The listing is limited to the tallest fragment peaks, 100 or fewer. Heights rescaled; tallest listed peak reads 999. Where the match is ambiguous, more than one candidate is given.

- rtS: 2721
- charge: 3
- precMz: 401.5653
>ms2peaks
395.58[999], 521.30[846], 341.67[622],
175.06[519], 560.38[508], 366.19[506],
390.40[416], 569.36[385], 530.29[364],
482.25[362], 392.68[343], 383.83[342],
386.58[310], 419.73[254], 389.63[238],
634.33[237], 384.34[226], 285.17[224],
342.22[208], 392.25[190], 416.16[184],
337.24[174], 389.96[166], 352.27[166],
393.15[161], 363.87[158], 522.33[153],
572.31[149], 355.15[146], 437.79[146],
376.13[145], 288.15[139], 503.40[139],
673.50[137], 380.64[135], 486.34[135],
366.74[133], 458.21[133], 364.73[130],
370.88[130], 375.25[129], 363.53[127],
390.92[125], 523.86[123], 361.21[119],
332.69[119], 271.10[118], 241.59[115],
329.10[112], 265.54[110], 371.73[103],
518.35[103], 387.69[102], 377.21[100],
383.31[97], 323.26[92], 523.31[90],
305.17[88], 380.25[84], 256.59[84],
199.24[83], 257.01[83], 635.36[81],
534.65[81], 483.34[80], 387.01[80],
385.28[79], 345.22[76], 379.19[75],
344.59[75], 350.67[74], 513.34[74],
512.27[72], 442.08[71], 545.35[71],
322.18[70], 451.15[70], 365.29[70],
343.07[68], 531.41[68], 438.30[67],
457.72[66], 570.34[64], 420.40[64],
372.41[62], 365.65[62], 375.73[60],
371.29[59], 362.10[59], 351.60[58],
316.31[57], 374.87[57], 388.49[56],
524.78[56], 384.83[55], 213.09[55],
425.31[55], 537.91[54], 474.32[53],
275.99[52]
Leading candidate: (tmtpro)-TDLSGHLR
Probability: 99%
Elemental formula: C45[13C]7H88N14[15N]2O16 | Calculated monoisotopic mass: 1201.6740 Da | Error: +0.1 ppm | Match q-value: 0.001 | Source protein: Butyryl-CoA dehydrogenase (KY5_5837, A0A291QHD7) | Protein's organism: Streptomyces formicae | Observed mass: 1201.674 Da
Peak assignments:
  395.58 p-18^3+
  521.30 b2
  341.67 y6^2+
  175.06 y1
  569.36 y5
  482.25 y4
  634.33 b3
  285.17 y5^2+
  522.33 b2 isotope
  288.15 y2
  458.21 b6^2+
  361.21 b4^2+
  271.10 y2-17
  241.59 y4^2+
  635.36 b3 isotope
  483.34 y4 isotope
  570.34 y5 isotope
  425.31 y3

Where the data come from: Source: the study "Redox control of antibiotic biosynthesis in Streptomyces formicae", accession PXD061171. The sample was prepared from Streptomyces formicae. For digestion, trypsin was used. Instrument used: Orbitrap Eclipse. Fragmentation used: CID. The fragment scans are low resolution (about ±0.5 m/z).